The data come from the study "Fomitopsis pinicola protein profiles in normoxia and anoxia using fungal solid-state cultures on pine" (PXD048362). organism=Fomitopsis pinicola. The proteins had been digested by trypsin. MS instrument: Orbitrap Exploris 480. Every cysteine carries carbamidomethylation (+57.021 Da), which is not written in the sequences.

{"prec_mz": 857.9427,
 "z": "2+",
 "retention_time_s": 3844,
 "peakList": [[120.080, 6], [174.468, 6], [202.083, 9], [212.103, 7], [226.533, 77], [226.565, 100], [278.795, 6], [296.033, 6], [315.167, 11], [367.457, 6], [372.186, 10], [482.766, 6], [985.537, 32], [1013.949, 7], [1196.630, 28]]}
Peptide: NSLGFPNPGTVENLQK (90%)
Chemical formula: C75H119N21O25 | Monoisotopic mass: 1713.8686 Da | Bonds covered: 5 of 15 | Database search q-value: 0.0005
Peak annotations:
985.537 y9
1196.630 y11
202.083 b2
315.167 b3
372.186 b4
120.080 immonium F